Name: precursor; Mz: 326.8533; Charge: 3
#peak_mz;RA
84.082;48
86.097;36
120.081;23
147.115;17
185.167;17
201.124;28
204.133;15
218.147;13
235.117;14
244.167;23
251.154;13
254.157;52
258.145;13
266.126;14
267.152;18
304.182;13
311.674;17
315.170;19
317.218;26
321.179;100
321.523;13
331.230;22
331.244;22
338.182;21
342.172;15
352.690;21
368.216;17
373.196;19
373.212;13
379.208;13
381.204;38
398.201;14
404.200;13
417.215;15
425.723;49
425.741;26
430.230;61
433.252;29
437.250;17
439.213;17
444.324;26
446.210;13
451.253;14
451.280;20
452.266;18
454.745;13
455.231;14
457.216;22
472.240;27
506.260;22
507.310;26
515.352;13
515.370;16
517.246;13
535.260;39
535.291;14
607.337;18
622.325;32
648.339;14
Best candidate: KDLDGFRK
Confidence in the match: 0.85
Other possibilities: something else (confidence 0.15)
Chemical formula: C43H71N13O13 | Calculated mass: 977.5294 Da | Precursor mass error: +8.8 ppm | From protein: UTP--glucose-1-phosphate uridylyltransferase (UGP2, Q16851) | Protein positions: 53-60 | Species: Homo sapiens | Observed mass: 977.538 Da
Explained peaks: 321.179 is precursor-NH3 3+, 254.157 is y4 2+, 425.723 is y7 2+, 84.082 is K-NH3 immonium, 86.097 is L/I immonium, 622.325 is y5, 433.252 is y3-NH3, 472.240 is b4, 507.310 is y4, 120.081 is F immonium, 311.674 is y5 2+, 147.115 is y1, 368.216 is y6 2+, 417.215 is y7-NH3 2+

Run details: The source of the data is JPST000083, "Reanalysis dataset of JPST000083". Biological source: Homo sapiens. Recorded for this sample: strain: 414C2 induced pluripotent stem cell line; material: cells. Enzyme used for proteolysis: trypsin. These spectra were measured on TripleTOF 5600.